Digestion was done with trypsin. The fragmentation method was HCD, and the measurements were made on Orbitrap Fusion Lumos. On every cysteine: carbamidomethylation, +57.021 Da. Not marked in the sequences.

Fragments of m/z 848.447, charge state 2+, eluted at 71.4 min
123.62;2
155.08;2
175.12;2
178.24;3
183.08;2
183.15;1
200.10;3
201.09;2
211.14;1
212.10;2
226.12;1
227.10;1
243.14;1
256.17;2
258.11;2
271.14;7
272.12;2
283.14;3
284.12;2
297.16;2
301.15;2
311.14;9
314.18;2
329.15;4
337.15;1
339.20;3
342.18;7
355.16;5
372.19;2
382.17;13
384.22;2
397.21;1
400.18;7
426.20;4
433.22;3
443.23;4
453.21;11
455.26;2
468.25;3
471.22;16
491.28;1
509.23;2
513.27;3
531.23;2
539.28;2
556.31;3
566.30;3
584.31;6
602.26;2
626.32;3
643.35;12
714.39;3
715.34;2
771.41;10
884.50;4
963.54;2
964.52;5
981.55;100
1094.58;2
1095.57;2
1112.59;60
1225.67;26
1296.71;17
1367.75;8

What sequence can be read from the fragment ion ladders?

Precursor m/z 848.447 at 2+ works out to 1694.879 Da neutral mass.

y ions in order from the C-terminus, measured from water plus a proton (19.018):
y1 175.12: +156.10 = R
y 433.22: +258.10 = perhaps E + E
y 643.35: +210.13 = a gap consistent with L/I + P
y 714.39: +71.04 = A
y 771.41: +57.02 = G
y 884.50: +113.09 = L/I
y 981.55: +97.05 = P
y 1112.59: +131.04 = M
y 1225.67: +113.08 = L/I
y 1296.71: +71.04 = A
y 1367.75: +71.04 = A
Beyond the last y ion, up to the whole peptide (MH+): 328.14 = unidentified residues

b ions: N-terminus first, starting mass one proton (1.007):
b2 201.09: +200.08 = a gap consistent with A + E
b3 258.11: +57.02 = G
b4 329.15: +71.04 = A
b5 400.18: +71.03 = A
b6 471.22: +71.04 = A
b7 584.31: +113.09 = L/I
b8 715.34: +131.03 = M

What the steps support is (200.08 Da)GAAALMPLGA(210.13 Da)(258.10 Da)R; they leave the rest open. Each L may be isoleucine.

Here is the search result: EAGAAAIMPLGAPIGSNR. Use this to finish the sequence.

200.08 = EA (calculated 200.080)
210.13 = PI (calculated 210.137)
258.10 = GSN (calculated 258.096)
Peptide mass: 1694.877 Da (calculated).

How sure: confident, 99%
Fragment assignments: y10 (981.55), y11 (1112.59), y12 (1225.67), y13 (1296.71), b6 (471.22), b5-H2O (382.17), y6 (643.35), b6-H2O (453.21), y8 (771.41), b4-H2O (311.14), y14 (1367.75), b5 (400.18), int AGAA (271.14), b7 (584.31), y10-NH3 (964.52), a6 (443.23), b4 (329.15), y9 (884.50), b7-H2O (566.30), y6-NH3 (626.32), int AGA (200.10), a7 (556.31), y4 (433.22), y7 (714.39), int PLGA (339.20), b3 (258.11), y10-H2O (963.54), y11-NH3 (1095.57), b2 (201.09), y1 (175.12), b2-H2O (183.08), int AAI (256.17), y11-H2O (1094.58), a5 (372.19), b8 (715.34), a4 (301.15), y10++ (491.28), int GAP (226.12), int PL (211.14), int PL-CO (183.15)